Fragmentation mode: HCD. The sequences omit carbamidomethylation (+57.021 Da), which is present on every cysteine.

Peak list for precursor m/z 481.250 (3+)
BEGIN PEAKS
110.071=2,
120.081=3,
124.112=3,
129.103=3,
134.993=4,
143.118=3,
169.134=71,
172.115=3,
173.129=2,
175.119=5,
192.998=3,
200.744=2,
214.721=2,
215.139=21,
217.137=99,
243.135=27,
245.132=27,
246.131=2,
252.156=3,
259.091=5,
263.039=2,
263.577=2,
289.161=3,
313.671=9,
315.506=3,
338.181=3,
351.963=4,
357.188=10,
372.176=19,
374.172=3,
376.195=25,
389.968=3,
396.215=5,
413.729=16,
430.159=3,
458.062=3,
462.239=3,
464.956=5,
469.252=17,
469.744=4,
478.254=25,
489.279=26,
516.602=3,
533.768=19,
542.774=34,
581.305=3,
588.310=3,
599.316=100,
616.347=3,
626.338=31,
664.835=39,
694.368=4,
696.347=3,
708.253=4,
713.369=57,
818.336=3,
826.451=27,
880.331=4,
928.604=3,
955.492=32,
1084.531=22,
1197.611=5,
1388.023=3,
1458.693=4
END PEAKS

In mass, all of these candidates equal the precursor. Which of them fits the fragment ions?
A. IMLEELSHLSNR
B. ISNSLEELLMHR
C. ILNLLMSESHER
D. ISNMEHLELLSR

Choose A, IMLEELSHLSNR. Ion types: b and y; matched: 18 for A, 2 for B, 2 for C and 2 for D.

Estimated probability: 0.90
What each peak is:
599.316 → y(10) 2+
217.137 → a(2)
713.369 → y(6)
664.835 → y(11) 2+
542.774 → y(9) 2+
955.492 → y(8)
626.338 → y(5)
826.451 → y(7)
245.132 → b(2)
243.135 → int(LE)
489.279 → y(4)
376.195 → y(3)
478.254 → y(8) 2+
1084.531 → y(9)
215.139 → int(LE-CO)
533.768 → y(9)-H2O 2+
372.176 → int(LEE)
469.252 → b(4)-H2O
413.729 → y(7) 2+
357.188 → y(6) 2+
313.671 → y(5) 2+
175.119 → y(1)
1197.611 → y(10)
259.091 → int(EE)
469.744 → y(8)-NH3 2+
374.172 → int(MLE)
696.347 → y(6)-NH3
338.181 → int(LSH)
289.161 → y(2)
110.071 → immonium H